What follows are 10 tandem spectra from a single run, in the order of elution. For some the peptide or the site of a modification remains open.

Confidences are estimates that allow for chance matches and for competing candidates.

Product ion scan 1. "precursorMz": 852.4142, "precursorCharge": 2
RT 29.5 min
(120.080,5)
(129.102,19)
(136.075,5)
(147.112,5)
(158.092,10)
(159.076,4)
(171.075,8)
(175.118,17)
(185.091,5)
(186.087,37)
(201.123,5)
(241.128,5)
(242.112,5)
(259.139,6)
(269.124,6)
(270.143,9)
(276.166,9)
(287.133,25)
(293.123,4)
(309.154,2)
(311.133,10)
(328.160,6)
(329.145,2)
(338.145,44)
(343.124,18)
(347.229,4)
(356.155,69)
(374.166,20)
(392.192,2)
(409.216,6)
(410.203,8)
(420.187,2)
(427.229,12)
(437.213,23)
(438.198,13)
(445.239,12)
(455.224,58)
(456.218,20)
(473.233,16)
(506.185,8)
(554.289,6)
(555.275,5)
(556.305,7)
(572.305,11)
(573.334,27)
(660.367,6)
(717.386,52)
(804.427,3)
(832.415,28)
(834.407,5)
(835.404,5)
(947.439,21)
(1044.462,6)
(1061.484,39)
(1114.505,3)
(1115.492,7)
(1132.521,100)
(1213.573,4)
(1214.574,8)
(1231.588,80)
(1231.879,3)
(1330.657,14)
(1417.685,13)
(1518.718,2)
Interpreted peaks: 158.09 = a2, 159.08 = int GT, 175.12 = y1, 185.09 = int SP, 186.09 = b2, 201.12 = int SL, 242.11 = int GSP, 259.14 = a3, 269.12 = b3-H2O, 276.17 = y2, 287.13 = b3, 329.15 = int GSPS, 356.16 = b4-H2O, 374.17 = b4, 445.24 = a5, 455.22 = b5-H2O, 473.23 = b5, 554.29 = b6-H2O, 556.31 = y5-NH3, 572.31 = b6, 573.33 = y5, 660.37 = y6, 717.39 = y7, 832.42 = y8, 947.44 = y9, 1044.46 = b11, 1061.48 = y10, 1114.51 = y11-H2O, 1115.49 = y11-NH3, 1132.52 = y11, 1213.57 = y12-H2O, 1231.59 = y12, 1330.66 = y13, 1417.69 = y14
Top hit: [Carbamidomethyl]-AGTSVVANDDGSPSLTR (0.65)

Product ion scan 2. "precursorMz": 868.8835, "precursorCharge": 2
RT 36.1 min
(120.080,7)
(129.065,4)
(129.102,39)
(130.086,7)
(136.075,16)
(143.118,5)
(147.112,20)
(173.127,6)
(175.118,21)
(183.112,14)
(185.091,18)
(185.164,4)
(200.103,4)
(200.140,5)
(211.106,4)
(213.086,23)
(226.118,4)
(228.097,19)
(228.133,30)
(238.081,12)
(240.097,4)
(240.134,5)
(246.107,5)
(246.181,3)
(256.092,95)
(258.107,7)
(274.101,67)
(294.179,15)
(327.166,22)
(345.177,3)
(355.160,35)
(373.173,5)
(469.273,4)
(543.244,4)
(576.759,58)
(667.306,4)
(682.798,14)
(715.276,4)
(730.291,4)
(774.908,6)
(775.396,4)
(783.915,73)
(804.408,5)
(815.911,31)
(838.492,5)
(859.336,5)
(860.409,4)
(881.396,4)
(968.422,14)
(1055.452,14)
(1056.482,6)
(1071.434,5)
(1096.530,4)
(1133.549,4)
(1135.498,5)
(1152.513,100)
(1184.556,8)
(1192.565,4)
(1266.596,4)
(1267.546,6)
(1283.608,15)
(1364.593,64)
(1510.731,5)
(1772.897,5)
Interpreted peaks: 120.08 = immonium F, 129.10 = y1-H2O, 130.09 = y1-NH3, 147.11 = y1, 185.09 = int PS, 213.09 = int PD, 240.10 = int AE[Carbamidomethyl]-H2O, 246.11 = a3, 256.09 = b3-H2O, 258.11 = int AE[Carbamidomethyl], 274.10 = b3, 294.18 = y2, 345.18 = a4, 355.16 = b4-H2O, 373.17 = b4, 576.76 = y10++, 682.80 = y12++, 881.40 = y7, 968.42 = y8, 1055.45 = y9, 1135.50 = y10-NH3, 1152.51 = y10, 1267.55 = y11, 1364.59 = y12
Top hit: DGTVPDPSSTDNAE[Carbamidomethyl]FK (0.35); DGTVPDPSSTD[Carbamidomethyl]NAEFK (0.35)
Localization is not certain.

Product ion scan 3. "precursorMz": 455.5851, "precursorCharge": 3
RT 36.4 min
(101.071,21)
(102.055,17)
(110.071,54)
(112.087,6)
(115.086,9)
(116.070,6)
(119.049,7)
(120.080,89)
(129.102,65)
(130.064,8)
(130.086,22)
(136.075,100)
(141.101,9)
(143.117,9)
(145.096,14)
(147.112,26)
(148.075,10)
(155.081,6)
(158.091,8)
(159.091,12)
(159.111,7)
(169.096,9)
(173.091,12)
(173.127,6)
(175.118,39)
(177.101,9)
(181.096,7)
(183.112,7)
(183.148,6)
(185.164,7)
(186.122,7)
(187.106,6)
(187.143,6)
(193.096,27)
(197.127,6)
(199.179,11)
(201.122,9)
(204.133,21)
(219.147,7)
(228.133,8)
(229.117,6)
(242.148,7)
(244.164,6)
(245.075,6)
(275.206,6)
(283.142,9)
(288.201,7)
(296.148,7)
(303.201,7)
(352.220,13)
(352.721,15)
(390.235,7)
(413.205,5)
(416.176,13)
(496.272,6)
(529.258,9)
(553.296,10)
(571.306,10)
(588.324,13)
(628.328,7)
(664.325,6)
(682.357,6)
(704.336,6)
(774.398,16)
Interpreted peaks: 101.07 = immonium Q, 129.10 = y1-H2O, 130.09 = y1-NH3, 136.08 = immonium Y, 147.11 = y1, 283.14 = b2-H2O, 416.18 = b3, 496.27 = y4, 529.26 = b4, 628.33 = b5
Top hit: [Carbamidomethyl]-DKDLVIQYSVK (0.35); DKD[Carbamidomethyl]LVIQYSVK (0.15); D[Carbamidomethyl]KDLVIQYSVK (0.15)
Localization is not certain.

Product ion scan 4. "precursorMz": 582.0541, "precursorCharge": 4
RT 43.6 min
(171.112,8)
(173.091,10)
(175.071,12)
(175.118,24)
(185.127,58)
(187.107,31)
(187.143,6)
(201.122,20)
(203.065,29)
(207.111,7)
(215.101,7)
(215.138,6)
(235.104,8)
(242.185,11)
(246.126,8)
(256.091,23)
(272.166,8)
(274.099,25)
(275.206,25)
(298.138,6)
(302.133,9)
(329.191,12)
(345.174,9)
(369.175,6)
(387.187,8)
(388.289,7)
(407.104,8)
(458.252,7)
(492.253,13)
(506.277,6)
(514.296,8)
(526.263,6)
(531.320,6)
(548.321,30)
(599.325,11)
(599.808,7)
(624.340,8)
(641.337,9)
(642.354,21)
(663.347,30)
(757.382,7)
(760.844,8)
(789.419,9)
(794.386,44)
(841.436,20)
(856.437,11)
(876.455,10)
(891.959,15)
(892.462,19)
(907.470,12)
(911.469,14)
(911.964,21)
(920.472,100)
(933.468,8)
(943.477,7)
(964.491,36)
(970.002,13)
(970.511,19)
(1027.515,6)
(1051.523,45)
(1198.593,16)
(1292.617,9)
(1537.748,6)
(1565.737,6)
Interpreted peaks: 171.11 = int GL, 175.07 = int SD-CO, 185.13 = b2, 187.11 = int DV-CO, 203.07 = int SD, 215.10 = int DV, 242.19 = int LK, 275.21 = y2, 302.13 = int SDV, 369.18 = b4-H2O, 387.19 = b4, 388.29 = y3, 407.10 = int MDC[Carbamidomethyl], 526.26 = y9++, 548.32 = y4, 663.35 = y5, 794.39 = y6, 841.44 = y14++, 891.96 = y15++, 892.46 = y15++ isotope, 907.47 = y7, 911.47 = y16-H2O++, 911.96 = y16-NH3++, 920.47 = y16++, 964.49 = y8, 970.00 = y17++, 970.51 = y17++ isotope, 1027.52 = y18++, 1051.52 = y9, 1198.59 = y10
Top hit: LASDVGTGK[Trimethyl]QQFSGLMDC[Carbamidomethyl]LKK (0.85)
Backbone bonds with an ion: 15 of 20

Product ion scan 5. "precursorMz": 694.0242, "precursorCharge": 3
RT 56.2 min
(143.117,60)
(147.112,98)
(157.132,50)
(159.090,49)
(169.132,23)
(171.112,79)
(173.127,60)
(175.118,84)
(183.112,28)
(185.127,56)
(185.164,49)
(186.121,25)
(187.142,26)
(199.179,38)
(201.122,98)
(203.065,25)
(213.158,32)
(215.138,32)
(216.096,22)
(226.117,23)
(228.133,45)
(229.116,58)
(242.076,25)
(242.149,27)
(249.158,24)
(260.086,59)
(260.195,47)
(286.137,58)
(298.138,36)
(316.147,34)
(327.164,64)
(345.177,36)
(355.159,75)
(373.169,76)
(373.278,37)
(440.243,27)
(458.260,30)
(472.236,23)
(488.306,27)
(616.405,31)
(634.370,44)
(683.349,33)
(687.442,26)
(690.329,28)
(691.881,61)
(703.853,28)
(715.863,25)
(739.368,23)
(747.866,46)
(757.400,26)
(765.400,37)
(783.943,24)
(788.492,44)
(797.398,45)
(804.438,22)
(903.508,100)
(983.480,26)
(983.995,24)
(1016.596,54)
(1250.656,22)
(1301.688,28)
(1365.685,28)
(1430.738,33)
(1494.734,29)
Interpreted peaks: 143.12 = a2, 147.11 = y1, 171.11 = b2, 173.13 = int SL-CO, 183.11 = int SL-H2O, 185.16 = int LV-CO, 187.14 = y3++, 201.12 = int SL, 203.07 = int DS, 213.16 = int LV, 229.12 = int VE, 242.08 = int GDS-H2O, 260.09 = int GDS, 260.20 = y2, 286.14 = b3, 298.14 = int DSL-H2O, 316.15 = int DSL, 345.18 = a4, 355.16 = b4-H2O, 373.17 = b4, 373.28 = y3, 488.31 = y4, 616.41 = y5, 683.35 = y12++, 687.44 = y6, 715.86 = y13-CH4SO++, 747.87 = y13++, 765.40 = y14-CH4SO++, 797.40 = y14++, 903.51 = y8, 983.48 = y18++, 1016.60 = y9, 1250.66 = y11, 1301.69 = y12-CH4SO, 1365.69 = y12, 1494.73 = y13
Top hit: IGDSLVEDSM[Oxidation]IDTAKDLLK with an M+1 precursor (0.99)
Backbone bonds with an ion: 16 of 18

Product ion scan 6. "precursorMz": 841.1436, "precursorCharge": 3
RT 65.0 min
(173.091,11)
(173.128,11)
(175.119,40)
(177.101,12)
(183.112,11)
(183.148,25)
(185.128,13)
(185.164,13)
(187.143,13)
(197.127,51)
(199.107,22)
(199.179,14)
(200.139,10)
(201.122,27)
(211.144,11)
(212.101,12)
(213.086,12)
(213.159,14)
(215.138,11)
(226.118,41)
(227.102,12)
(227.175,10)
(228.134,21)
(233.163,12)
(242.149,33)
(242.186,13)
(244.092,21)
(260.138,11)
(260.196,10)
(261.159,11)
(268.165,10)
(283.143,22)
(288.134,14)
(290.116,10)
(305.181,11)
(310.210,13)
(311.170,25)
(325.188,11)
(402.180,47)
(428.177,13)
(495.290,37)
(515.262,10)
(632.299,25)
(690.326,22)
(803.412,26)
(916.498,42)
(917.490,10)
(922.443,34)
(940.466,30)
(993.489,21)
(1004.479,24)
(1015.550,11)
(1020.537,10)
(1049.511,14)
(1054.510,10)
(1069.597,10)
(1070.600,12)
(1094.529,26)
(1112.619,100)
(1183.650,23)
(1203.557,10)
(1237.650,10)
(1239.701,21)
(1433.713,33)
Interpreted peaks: 242.19 = b2, 244.09 = int GGE, 260.20 = y2, 268.17 = int VAP, 310.21 = int PVL, 690.33 = y5, 803.41 = y6, 916.50 = y7, 1015.55 = y8, 1112.62 = y9, 1183.65 = y10, 1239.70 = b12
Top hit: IKELIITAGGENVAPVLIEDE[Carbamidomethyl]LK (0.15); IKELIITAGGENVAPVLIED[Carbamidomethyl]ELK (0.15); IKELIITAGGENVAPVLIE[Carbamidomethyl]DELK (0.10)
Localization is not certain.

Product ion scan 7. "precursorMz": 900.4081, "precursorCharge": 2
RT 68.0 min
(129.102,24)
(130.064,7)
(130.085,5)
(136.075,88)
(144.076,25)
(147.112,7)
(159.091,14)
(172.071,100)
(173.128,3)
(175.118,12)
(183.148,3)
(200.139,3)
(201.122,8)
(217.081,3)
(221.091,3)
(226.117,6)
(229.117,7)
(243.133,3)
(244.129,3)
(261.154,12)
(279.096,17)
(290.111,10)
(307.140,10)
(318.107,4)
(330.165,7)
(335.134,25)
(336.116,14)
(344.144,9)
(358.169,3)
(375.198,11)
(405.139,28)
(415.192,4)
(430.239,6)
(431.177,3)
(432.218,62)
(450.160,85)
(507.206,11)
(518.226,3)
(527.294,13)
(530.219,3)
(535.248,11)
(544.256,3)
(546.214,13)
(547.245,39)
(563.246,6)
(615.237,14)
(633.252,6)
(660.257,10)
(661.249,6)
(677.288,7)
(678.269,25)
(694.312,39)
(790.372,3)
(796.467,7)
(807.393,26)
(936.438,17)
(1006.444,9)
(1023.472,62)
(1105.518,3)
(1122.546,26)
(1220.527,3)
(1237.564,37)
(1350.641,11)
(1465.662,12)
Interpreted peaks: 129.10 = y1-H2O, 130.09 = y1-NH3, 136.08 = immonium Y, 144.08 = a2, 147.11 = y1, 172.07 = b2, 201.12 = int DL-CO, 217.08 = int SE, 221.09 = int GY, 229.12 = int DL, 243.13 = int EL, 244.13 = y2-NH3, 261.15 = y2, 279.10 = int YD, 307.14 = a3, 330.17 = int SEL, 335.13 = b3, 336.12 = int GYD, 344.14 = int DLD, 358.17 = y3-NH3, 375.20 = y3, 415.19 = y4-NH3, 431.18 = int DVSE, 432.22 = y4, 450.16 = b4, 507.21 = int YDLD, 530.22 = y5-NH3, 535.25 = a5, 547.25 = y5, 563.25 = b5, 660.26 = b6-H2O, 677.29 = y6-NH3, 678.27 = b6, 694.31 = y6, 790.37 = y7-NH3, 807.39 = y7, 936.44 = y8, 1006.44 = y9-NH3, 1023.47 = y9, 1105.52 = y10-NH3, 1122.55 = y10, 1220.53 = y11-NH3, 1237.56 = y11, 1350.64 = y12, 1465.66 = y13
Top hit: [Carbamidomethyl]-GGYDLDVSELFDGNNK (0.65)

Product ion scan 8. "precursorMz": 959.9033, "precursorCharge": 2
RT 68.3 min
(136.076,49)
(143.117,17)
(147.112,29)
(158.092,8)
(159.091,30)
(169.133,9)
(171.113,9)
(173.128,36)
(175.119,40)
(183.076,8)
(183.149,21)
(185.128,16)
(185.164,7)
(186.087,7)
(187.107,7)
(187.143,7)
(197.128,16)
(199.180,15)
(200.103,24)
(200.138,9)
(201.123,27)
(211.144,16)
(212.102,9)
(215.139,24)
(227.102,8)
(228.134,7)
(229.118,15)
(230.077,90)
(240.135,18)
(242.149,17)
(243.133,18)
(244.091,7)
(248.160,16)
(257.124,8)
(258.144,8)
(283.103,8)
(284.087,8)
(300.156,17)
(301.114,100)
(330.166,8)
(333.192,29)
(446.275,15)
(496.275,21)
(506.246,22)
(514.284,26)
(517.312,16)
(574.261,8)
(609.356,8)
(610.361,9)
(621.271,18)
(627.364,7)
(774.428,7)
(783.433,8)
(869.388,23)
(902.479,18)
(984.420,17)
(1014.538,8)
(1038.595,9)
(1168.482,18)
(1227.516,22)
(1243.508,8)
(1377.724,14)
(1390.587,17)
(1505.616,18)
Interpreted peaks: 147.11 = y1, 159.09 = immonium W, 230.08 = b2, 248.16 = y2, 283.10 = b3-H2O, 284.09 = b3-NH3, 300.16 = int DAI, 301.11 = b3, 506.25 = y4, 621.27 = y5, 869.39 = y7, 984.42 = y8, 1168.48 = y9-H2O, 1243.51 = y10, 1390.59 = y11, 1505.62 = y12
Top hit: NDAIDFGW[Oxidation]DTFDEETK (0.70)

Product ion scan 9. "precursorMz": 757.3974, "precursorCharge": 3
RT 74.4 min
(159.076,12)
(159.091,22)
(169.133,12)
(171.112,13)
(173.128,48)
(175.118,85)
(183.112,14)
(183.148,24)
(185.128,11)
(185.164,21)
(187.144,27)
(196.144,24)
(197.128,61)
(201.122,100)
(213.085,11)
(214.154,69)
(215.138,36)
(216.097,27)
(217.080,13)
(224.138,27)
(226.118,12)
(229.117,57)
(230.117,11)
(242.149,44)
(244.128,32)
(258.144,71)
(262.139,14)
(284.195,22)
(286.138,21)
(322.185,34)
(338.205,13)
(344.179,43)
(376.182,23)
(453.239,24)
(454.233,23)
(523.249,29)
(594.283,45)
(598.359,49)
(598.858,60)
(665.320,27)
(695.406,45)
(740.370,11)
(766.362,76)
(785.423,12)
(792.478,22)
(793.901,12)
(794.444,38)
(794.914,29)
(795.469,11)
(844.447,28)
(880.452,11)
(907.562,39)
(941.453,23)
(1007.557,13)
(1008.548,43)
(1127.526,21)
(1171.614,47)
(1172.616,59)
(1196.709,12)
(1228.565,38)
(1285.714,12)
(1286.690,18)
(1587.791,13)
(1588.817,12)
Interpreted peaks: 173.13 = a2, 183.11 = b2-H2O, 201.12 = b2, 244.13 = y2-H2O, 258.14 = b3, 262.14 = y2, 376.18 = y3, 523.25 = y4, 594.28 = y5, 665.32 = y6, 766.36 = y7
Top hit: TVGAAMVLVLYSE[Carbamidomethyl]ITAAFNDK (0.10); TVGAAM[Carbamidomethyl]VLVLYSEITAAFNDK (0.10); [Carbamidomethyl]-TVGAAMVLVLYSEITAAFNDK (0.10)
Localization is not certain.

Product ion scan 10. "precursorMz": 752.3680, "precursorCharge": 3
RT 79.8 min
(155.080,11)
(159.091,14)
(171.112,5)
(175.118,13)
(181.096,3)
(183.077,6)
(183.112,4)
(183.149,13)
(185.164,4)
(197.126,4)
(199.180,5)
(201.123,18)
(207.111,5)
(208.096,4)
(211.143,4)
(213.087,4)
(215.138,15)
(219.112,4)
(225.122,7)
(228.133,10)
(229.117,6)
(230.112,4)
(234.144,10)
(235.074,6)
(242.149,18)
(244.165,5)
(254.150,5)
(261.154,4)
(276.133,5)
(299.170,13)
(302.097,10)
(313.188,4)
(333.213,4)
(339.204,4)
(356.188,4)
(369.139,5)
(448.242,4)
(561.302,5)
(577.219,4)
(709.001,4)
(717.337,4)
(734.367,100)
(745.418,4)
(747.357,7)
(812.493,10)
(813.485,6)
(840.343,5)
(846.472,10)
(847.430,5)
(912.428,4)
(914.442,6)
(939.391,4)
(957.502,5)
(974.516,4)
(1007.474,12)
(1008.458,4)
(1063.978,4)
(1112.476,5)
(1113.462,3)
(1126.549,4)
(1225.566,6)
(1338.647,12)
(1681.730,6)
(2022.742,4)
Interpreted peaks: 225.12 = b2-NH3, 234.14 = y2, 242.15 = b2, 313.19 = b3, 333.21 = y3, 448.24 = y4, 747.36 = y7, 914.44 = y16++, 1007.47 = y18++, 1112.48 = y10, 1225.57 = y11, 1338.65 = y12
Top hit: IQADDFQVLLDDINNADVSK with a sodium ion in place of a proton (+21.982 Da); the site is not settled (0.90)

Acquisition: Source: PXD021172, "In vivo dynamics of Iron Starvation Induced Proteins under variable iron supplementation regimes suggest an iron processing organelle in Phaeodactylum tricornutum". The biological material was derived from Phaeodactylum tricornutum. The peptides result from digestion with trypsin. The data come from Q Exactive Plus.